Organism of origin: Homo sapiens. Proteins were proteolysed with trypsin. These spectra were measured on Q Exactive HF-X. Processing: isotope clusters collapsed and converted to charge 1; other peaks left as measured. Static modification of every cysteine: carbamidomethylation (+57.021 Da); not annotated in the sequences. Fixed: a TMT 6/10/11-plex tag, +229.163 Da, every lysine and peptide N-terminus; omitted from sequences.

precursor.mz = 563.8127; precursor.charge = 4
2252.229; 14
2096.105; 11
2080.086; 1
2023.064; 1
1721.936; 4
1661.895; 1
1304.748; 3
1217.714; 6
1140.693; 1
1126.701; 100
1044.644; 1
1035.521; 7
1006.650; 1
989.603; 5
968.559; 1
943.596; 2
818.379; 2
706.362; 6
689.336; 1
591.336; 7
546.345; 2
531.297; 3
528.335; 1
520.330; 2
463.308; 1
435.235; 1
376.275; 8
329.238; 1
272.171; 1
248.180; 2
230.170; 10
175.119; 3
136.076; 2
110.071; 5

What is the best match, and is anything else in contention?
1. VSDTKIDSIEDRYPR: 99%

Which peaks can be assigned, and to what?
136.076  Imm-Y
175.119  y1+
230.170  cleaved tag
272.171  y2+
329.238  b1+
435.235  y3+
531.297  b3+
591.336  y4+
689.336  y5-NH3+
706.362  y5+
818.379  y6-NH3+
989.603  b5+
1035.521  y8+
1217.714  b7+
1304.748  b8+
1661.895  b11+
1721.936  y12+
2252.229  precursor+

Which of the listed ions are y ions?
y1, y2, y3, y4, y5, y8 and y12.

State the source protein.
FAS-associated death domain protein (FADD, Q13158), residues 121 to 135.

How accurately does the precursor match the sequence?
That is an error of +0.1 ppm, since the calculated m/z is 563.8126.

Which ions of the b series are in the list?
b1, b3, b5, b7, b8 and b11.